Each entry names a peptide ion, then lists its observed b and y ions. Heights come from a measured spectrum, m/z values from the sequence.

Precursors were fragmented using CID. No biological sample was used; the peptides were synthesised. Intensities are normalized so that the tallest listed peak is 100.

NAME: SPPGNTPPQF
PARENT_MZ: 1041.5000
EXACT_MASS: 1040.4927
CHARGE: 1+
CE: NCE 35
391.198,8 [y3] 488.250,100 [y4] 554.257,4 [b6] 589.298,11 [y5] 651.310,3 [b7] 748.362,1 [b8] 760.362,1 [y7] 857.415,51 [y8]
876.421,11 [b9] 954.468,9 [y9]

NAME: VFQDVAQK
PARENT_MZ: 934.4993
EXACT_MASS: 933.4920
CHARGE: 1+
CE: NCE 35
275.171,5 [y2] 346.208,82 [y3] 375.203,17 [b3] 445.277,97 [y4] 490.230,81 [b4] 560.304,49 [y5] 589.298,63 [b5] 660.335,100 [b6]
688.362,39 [y6] 788.394,47 [b7] 835.431,22 [y7]

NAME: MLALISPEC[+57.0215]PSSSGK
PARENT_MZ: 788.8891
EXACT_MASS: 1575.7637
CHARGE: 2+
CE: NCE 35
245.132,2 [b2] 316.169,11 [b3] 429.253,21 [b4] 542.337,27 [b5] 562.283,8 [y6] 629.369,16 [b6] 631.308,4 [y12 2+] 666.827,8 [y13 2+]
722.314,4 [y7] 723.369,2 [y14 2+] 855.464,3 [b8] 948.409,52 [y9] 1015.495,6 [b9] 1035.441,100 [y10] 1148.525,23 [y11] 1261.609,4 [y12]
1286.612,2 [b12] 1332.646,2 [y13] 1373.644,2 [b13]

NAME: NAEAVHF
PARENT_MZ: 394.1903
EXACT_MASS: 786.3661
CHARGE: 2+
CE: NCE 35
166.086,3 [y1] 186.087,41 [b2] 237.129,2 [y4 2+] 301.650,1 [y5 2+] 303.145,14 [y2] 311.651,2 [b6 2+] 315.130,15 [b3] 337.169,7 [y6 2+]
386.167,20 [b4] 402.214,10 [y3] 473.251,48 [y4] 485.235,6 [b5] 602.293,100 [y5] 622.294,4 [b6] 673.330,6 [y6]

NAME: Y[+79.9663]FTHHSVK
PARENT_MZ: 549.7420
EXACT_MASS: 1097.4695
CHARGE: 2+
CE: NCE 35
235.640,8 [y4 2+] 246.181,24 [y2] 304.169,16 [y5 2+] 315.110,11 [b4 2+] 333.213,42 [y3] 354.693,37 [y6 2+] 383.639,10 [b5 2+] 391.105,34 [b2]
427.155,36 [b6 2+] 428.227,46 [y7 2+] 470.272,96 [y4] 476.689,29 [b7 2+] 492.153,51 [b3] 607.331,54 [y5] 629.212,58 [b4] 708.379,99 [y6]
766.271,52 [b5] 853.303,43 [b6] 855.447,14 [y7] 952.371,100 [b7]

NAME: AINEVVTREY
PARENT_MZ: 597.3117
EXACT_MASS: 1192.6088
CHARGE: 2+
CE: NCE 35
182.081,12 [y1] 185.128,3 [b2] 299.171,5 [b3] 311.124,22 [y2] 383.708,2 [y6 2+] 428.214,14 [b4] 442.253,19 [b8 2+] 448.230,2 [y7 2+]
467.225,30 [y3] 505.251,33 [y8 2+] 506.775,71 [b9 2+] 527.282,32 [b5] 561.793,3 [y9 2+] 568.273,47 [y4] 626.351,21 [b6] 667.341,72 [y5]
727.398,16 [b7] 766.409,22 [y6] 883.500,100 [b8] 895.452,8 [y7] 1009.495,15 [y8] 1012.542,45 [b9]

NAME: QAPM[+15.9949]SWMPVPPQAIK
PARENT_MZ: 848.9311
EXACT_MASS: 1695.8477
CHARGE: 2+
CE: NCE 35
331.234,2 [y3] 531.223,2 [b5] 556.345,3 [y5] 653.398,100 [y6] 717.302,13 [b6] 749.383,89 [y13 2+] 752.466,9 [y7] 784.902,8 [y14 2+]
945.396,3 [b8] 980.560,28 [y9] 1044.464,26 [b9] 1166.639,5 [y10] 1253.671,4 [y11] 1366.628,1 [b12] 1497.759,3 [y13] 1550.749,4 [b14]

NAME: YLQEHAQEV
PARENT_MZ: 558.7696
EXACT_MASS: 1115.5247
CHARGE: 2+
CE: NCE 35
247.129,7 [y2] 277.155,13 [b2] 375.187,2 [y3] 405.213,4 [b3] 420.696,4 [y7 2+] 435.709,8 [b7 2+] 446.225,2 [y4] 477.238,3 [y8 2+]
500.230,100 [b8 2+] 534.256,3 [b4] 583.283,4 [y5] 671.315,5 [b5] 712.326,8 [y6] 742.352,8 [b6] 840.385,25 [y7] 870.410,47 [b7]
953.469,2 [y8] 999.453,11 [b8]

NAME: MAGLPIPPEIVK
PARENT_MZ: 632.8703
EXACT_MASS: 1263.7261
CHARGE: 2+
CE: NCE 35
203.085,4 [b2] 260.106,14 [b3] 373.190,26 [b4] 446.779,7 [y8 2+] 583.327,9 [b6] 682.413,12 [y6] 892.550,100 [y8] 1062.656,2 [y10]